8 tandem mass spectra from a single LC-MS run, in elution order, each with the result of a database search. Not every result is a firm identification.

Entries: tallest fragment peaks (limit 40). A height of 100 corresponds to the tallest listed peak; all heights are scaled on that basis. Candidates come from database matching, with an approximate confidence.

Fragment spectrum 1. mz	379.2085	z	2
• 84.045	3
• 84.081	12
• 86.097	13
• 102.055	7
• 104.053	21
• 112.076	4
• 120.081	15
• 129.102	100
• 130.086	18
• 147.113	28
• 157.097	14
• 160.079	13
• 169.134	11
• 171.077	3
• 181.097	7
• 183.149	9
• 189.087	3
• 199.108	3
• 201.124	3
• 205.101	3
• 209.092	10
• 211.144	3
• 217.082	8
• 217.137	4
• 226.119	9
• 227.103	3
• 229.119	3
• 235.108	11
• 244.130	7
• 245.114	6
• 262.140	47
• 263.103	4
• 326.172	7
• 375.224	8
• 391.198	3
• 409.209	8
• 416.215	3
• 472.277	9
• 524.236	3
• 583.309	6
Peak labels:
y1	147.113
y2	262.140
y3	375.224
y4	472.277
b2	157.097
y1-NH3	130.086
y2-H2O	244.130
y2-NH3	245.114
y5-H2O	583.309
a2	129.102
PL-CO internal	183.149
EP-CO internal	199.108
VE-CO internal	201.124
EP-H2O internal	209.092
PL internal	211.144
EP internal	227.103
VE internal	229.119
VEP internal	326.172
Imm-E-H2O	84.045
Imm-K-NH3	84.081
Imm-L/I	86.097
Imm-E	102.055
Proposed peptide: GVEPLDK [probable]

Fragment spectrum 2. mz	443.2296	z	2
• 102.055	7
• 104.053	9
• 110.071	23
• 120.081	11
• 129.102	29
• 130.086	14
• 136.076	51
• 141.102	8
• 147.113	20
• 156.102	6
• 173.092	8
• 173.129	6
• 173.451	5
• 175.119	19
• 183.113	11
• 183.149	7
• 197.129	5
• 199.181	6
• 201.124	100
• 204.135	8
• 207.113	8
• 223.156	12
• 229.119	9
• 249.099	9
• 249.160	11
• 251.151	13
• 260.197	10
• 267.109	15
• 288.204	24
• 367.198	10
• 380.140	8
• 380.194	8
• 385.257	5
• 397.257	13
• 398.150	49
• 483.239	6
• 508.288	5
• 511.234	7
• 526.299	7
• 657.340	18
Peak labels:
y1	147.113
y2	260.197
y3	397.257
y4	526.299
y5	657.340
b2	229.119
y1-H2O	129.102
y1-NH3	130.086
y4-H2O	508.288
a2	201.124
MEH-H2O internal	380.140
EHI internal	380.194
MEH internal	398.150
LMEH internal	511.234
Imm-E	102.055
Imm-M	104.053
Imm-H	110.071
Proposed peptide: DLMEHIK [probable]

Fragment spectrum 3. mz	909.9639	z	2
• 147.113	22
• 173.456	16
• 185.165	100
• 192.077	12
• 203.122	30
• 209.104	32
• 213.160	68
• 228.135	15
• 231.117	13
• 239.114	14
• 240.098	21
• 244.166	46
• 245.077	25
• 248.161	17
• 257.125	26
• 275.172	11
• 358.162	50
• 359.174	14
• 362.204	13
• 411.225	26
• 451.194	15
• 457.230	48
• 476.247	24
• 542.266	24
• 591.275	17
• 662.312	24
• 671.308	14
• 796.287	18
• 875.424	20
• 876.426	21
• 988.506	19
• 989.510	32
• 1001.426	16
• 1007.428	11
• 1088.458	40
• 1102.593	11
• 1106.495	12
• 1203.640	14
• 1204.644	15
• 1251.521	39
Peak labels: none
Proposed peptide: unassigned
A peptide near this m/z would explain some peaks: MVQQQTILNVADNSGAK (2+), giving y1 147.113, b2 231.117, y3 275.172, b3 359.174, y4 362.204, y5 476.247, y6 591.275, y7 662.312, y9 875.424, y10 988.506

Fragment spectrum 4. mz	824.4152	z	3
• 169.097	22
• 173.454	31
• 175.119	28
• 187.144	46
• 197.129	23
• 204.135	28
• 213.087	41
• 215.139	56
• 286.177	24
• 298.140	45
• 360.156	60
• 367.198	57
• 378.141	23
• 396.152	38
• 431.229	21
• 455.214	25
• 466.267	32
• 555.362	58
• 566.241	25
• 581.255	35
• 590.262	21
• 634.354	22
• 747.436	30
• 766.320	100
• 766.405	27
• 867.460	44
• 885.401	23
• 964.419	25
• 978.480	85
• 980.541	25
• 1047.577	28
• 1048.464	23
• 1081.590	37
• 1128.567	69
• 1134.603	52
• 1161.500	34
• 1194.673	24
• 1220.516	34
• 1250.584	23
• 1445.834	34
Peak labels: none
Proposed peptide: unassigned
A peptide near this m/z would explain some peaks: MYRDAEPTQSVLTITSNVVYGK (3+), giving y2 204.135, y3 367.198, y4 466.267, b4 566.241, b6 766.320, y7 766.405, y8 867.460, b8 964.419, y9 980.541, y10 1081.590, y11 1194.673

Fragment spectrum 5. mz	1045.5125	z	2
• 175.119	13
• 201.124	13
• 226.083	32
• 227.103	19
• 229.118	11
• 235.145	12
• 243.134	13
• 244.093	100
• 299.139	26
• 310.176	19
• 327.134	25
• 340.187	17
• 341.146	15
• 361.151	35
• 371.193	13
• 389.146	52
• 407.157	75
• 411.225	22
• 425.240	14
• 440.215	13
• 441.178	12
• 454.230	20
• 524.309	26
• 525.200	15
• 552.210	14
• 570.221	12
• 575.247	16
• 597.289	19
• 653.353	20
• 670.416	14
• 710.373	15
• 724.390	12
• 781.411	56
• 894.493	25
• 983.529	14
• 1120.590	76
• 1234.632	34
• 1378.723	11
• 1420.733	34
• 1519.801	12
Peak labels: none
Proposed peptide: no peptide assigned
A peptide near this m/z would explain some peaks: ENYYVSVNPEIGAELTYK (2+), giving b2 244.093, y2 310.176, b3 407.157, y3 411.225, y4 524.309, b4 570.221, y5 653.353, y6 724.390, y7 781.411, y8 894.493, y10 1120.590, y11 1234.632, y13 1420.733, y14 1519.801

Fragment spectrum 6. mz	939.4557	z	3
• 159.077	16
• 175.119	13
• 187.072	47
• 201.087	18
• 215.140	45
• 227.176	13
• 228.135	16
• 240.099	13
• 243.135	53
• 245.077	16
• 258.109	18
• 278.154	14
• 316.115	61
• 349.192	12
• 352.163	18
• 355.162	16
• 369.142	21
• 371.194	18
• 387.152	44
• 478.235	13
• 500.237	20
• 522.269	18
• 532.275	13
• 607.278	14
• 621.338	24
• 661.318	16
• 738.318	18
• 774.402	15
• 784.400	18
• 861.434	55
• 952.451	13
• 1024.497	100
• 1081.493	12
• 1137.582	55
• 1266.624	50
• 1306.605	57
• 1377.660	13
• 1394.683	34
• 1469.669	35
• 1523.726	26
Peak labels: none
Proposed peptide: unassigned
A peptide near this m/z would explain some peaks: EILEQEIYSLEEVER (2+), giving y1 175.119, b2 243.135, y4 532.275, y5 661.318, y6 774.402, y7 861.434, y8 1024.497, y9 1137.582, y10 1266.624, y11 1394.683, y12 1523.726

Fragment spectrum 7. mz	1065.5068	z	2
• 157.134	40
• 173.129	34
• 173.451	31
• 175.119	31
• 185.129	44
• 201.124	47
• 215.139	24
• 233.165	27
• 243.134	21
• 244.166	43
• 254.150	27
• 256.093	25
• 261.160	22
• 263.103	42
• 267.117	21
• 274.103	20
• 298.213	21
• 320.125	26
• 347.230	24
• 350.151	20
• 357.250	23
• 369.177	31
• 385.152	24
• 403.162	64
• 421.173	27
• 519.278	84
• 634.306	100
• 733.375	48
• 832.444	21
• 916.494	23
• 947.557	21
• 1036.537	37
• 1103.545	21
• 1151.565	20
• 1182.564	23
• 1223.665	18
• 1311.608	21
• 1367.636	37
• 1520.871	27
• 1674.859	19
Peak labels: none
Proposed peptide: unidentified

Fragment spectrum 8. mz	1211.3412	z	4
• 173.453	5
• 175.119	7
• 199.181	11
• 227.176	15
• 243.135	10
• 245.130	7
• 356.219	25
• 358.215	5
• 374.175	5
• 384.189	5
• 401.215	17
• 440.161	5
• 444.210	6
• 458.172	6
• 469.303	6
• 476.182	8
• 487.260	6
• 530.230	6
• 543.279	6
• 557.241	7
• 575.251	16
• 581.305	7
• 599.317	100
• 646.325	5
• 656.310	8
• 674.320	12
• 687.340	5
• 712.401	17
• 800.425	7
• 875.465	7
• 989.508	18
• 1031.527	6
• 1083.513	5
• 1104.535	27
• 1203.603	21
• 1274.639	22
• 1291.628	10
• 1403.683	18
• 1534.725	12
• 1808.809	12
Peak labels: none
Proposed peptide: no peptide assigned

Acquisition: The sample analysed here came from Fusobacterium nucleatum subsp. nucleatum ATCC 23726. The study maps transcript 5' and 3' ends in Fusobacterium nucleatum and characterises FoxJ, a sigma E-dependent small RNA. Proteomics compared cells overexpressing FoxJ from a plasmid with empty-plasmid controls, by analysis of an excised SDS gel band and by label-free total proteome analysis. Sample conditions: strain: ATCC 23726; material: cells; genome: NZ_CP028109.1. The protease used was trypsin. Spectra from Orbitrap Fusion, fragmentation method HCD.